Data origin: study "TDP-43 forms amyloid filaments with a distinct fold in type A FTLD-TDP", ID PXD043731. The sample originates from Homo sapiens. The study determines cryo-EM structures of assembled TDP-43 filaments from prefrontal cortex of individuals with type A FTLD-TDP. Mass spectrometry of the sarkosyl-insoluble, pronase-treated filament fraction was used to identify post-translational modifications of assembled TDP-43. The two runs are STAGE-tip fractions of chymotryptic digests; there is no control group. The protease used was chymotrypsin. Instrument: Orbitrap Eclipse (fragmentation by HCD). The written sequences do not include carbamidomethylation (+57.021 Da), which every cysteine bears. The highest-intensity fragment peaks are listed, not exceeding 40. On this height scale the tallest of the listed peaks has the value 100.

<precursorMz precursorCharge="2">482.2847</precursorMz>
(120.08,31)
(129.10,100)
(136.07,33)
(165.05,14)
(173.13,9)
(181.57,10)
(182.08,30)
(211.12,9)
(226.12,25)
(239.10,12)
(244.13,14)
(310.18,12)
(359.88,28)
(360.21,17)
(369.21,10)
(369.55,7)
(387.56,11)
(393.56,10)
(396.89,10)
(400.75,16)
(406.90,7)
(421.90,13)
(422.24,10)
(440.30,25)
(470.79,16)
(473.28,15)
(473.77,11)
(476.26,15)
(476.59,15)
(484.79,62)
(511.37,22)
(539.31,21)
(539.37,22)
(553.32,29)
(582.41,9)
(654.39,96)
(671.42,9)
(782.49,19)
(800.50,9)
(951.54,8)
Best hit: ARVIVDKY
Estimated probability: 99%
Mods: none; Molecular formula: C44H74N12O12; Calculated monoisotopic mass: 962.5549 Da; Intensity explained: 35%; Bond coverage: 4 of 7; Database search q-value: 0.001; Protein match: 2',3'-cyclic-nucleotide 3'-phosphodiesterase (CNP, P09543); Location: 67-74; Species: Homo sapiens; Measured neutral mass: 962.555 Da; Residues the ladder does not order: A1-I4
Identified fragments: b6 654.39 | immonium Y 136.07 | y1 182.08 | b4 440.30 | a5 511.37 | b5 539.37 | b7 782.49 | precursor-H2O++ 473.28 | y2 310.18 | precursor-NH3++ 473.77 | b2-NH3 211.12